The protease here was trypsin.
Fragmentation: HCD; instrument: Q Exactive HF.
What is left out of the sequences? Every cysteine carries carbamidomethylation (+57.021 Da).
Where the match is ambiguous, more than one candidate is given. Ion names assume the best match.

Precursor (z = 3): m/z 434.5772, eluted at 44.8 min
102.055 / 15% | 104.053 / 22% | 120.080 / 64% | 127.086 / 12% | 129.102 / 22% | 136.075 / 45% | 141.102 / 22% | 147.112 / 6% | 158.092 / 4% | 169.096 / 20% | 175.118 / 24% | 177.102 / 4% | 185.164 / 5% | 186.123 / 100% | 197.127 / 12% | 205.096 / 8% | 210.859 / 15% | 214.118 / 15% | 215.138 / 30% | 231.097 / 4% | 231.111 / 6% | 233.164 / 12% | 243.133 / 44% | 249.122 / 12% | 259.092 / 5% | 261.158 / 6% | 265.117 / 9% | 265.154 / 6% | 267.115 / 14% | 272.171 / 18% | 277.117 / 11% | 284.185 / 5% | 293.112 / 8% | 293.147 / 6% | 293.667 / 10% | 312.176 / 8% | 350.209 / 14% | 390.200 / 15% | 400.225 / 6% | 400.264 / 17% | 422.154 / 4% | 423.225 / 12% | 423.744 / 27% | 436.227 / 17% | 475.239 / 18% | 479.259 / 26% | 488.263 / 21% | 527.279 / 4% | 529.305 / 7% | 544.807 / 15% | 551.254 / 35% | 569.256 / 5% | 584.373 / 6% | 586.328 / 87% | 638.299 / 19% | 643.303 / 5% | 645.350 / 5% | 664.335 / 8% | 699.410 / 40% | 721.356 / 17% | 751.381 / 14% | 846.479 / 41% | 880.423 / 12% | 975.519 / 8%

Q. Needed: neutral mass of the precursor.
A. 1300.710 Da = 3 × (m/z − 1.00728).

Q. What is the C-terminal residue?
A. Arginine [R].

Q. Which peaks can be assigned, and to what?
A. 175.12 (y1 +R), 272.17 (y2 +P), 400.26 (y3 +K), 529.31 (y4 +E), 265.15 (y4 2+), 586.33 (y5 +G), 293.67 (y5 2+), 699.41 (y6 +L), 350.21 (y6 2+), 846.48 (y7 +F), 423.74 (y7 2+), 975.52 (y8 +E), 488.26 (y8 2+), 544.81 (y9 2+ +L), 214.12 (b2 +NV), 158.09 (y1-NH3), 479.26 (y8-H2O 2+), 186.12 (a2), 215.14 (internal LE-CO), 233.16 (internal FL-CO), 243.13 (internal LE), 249.12 (internal EF-CO), 261.16 (internal FL), 277.12 (internal EF), 390.20 (internal LEF), 102.06 (Imm-E), 120.08 (Imm-F)

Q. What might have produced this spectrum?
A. NVLEFLGEKPR
Confidence in the match: 99%

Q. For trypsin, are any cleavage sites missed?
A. None.

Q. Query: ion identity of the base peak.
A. For m/z 186.123, the assignment is a2: the first 2 residues (NV), charge 1+, minus CO.